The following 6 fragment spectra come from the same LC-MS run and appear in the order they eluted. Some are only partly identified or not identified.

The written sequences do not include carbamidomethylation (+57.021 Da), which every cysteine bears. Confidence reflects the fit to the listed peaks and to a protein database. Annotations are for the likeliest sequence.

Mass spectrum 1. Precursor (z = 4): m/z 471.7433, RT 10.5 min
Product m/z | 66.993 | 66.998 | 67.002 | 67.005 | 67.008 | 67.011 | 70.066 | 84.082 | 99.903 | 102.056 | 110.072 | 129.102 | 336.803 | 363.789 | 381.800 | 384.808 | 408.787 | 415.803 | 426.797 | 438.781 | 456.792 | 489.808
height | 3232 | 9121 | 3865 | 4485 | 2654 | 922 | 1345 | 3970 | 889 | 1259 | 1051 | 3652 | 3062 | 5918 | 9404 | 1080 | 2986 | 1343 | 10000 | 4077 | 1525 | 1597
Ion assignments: none made
Hits: unidentified

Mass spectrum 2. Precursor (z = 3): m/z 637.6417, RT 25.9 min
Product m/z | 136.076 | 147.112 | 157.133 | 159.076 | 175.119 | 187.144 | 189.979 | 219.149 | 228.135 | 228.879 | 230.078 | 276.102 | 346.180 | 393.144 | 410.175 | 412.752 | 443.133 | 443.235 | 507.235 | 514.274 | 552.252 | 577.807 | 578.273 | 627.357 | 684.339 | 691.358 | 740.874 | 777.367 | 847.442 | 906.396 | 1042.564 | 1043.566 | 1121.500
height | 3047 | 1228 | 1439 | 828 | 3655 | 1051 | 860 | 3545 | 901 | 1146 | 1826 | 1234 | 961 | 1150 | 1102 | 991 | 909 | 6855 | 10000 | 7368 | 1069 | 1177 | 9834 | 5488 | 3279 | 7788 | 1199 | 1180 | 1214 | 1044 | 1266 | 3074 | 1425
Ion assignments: none made
Hits: none found

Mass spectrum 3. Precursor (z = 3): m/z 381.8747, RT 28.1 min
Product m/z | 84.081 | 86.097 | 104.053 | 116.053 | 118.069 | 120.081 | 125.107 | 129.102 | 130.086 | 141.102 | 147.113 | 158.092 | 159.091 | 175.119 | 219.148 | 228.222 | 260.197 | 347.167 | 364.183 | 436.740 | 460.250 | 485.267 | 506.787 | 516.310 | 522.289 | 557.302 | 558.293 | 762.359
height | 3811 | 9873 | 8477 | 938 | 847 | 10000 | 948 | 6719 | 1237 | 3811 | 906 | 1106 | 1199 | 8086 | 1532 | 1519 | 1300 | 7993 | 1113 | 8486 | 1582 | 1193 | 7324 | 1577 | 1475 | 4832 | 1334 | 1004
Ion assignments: none made
Hits: no reliable match

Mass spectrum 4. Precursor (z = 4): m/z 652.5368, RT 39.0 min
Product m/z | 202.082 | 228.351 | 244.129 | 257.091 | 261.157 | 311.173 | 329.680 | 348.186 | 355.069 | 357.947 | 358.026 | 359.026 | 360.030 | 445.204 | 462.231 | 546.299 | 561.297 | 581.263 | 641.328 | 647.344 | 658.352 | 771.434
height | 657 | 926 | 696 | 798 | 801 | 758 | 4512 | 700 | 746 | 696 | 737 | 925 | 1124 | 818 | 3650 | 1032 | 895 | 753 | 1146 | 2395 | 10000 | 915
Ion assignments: none made
Hits: no reliable match

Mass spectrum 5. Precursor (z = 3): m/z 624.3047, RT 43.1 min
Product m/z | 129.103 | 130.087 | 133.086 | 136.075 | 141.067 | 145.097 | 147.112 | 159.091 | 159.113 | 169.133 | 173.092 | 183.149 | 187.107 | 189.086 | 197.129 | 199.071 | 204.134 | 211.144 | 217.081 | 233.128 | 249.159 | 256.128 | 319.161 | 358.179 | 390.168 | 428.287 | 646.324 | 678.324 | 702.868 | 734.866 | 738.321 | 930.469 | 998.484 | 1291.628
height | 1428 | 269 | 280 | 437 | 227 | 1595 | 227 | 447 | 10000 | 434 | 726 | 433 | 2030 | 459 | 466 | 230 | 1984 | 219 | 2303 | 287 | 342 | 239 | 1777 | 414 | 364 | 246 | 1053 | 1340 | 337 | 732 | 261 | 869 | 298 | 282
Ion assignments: none made
Hits: no reliable match

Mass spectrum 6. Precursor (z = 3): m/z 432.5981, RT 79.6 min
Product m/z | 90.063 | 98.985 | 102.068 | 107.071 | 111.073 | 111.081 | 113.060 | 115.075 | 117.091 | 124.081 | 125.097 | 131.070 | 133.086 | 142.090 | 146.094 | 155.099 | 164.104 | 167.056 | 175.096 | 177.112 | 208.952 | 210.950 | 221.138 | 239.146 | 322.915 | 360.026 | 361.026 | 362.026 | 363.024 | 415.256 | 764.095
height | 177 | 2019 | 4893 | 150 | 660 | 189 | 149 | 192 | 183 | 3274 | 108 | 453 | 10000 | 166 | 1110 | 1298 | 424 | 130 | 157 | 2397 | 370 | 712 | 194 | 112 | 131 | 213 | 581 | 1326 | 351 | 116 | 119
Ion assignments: none made
Hits: no reliable match

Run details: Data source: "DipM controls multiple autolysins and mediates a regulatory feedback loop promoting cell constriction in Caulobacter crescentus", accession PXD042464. Material from Caulobacter vibrioides was analysed. Sample details: strain: NA1000 derivative; material: cells; extract: anti-FLAG co-immunoprecipitation after formaldehyde crosslinking. Cleavage enzyme: trypsin. The fragmentation method was HCD, and the measurements were made on Q Exactive Plus.